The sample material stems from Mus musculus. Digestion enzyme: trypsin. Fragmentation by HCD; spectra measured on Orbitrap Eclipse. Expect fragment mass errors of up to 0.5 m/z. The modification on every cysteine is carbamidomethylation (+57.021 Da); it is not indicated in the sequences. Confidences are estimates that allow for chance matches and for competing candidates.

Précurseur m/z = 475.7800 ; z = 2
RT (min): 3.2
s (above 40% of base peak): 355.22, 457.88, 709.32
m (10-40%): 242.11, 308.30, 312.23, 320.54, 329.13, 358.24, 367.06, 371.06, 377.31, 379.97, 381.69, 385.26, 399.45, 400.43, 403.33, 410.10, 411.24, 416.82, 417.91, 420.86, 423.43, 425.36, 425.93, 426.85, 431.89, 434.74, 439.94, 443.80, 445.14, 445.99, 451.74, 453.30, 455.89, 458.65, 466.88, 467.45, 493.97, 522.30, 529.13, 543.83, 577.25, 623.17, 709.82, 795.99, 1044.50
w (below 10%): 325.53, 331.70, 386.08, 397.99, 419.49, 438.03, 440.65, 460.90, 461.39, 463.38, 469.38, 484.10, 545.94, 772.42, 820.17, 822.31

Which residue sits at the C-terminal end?
Arginine [R].

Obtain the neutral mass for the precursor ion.
It comes to 949.545 Da, via (m/z − 1.00728) × 2.

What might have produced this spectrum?
- KLPAGTAHR (85%)
- something else (15%)

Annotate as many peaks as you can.
  242.11 b2
  312.23 y2
  355.22 y7^2+
  410.10 b4
  466.88 parent-H2O^2+
  484.10 y4
  709.32 y7
  822.31 y8